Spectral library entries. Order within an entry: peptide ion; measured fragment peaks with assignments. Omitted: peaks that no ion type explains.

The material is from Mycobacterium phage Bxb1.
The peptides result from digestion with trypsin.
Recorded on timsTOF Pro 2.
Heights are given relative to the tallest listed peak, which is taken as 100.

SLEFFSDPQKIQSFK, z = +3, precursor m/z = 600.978
302.168 4 a3
330.163 10 b3
381.214 6 y3
488.279 15 y8++
491.264 3 y4-H2O
492.240 9 y4-NH3
497.207 3 int. FFSD
509.269 10 y4
545.801 6 y9++
580.800 5 y10-NH3++
589.318 19 y10++
594.979 5 p-H2O+++
595.305 8 p-NH3+++
605.320 3 y5-NH3
622.355 4 y5
654.340 4 y11-NH3++
662.849 42 y11++
727.862 5 y12-NH3++
736.381 63 y12++
736.883 65 y12++ isotope
750.451 8 y6
791.901 6 y13-H2O++
792.395 12 y13-NH3++
800.904 81 y13++
801.400 100 y13++ isotope
808.346 3 b7-H2O
878.509 5 y7
975.562 20 y8
1072.576 3 y9-H2O
1090.583 3 y9
1091.585 4 y9 isotope
1177.607 3 y10
1178.610 4 y10 isotope
1324.702 5 y11
Certainty: 99%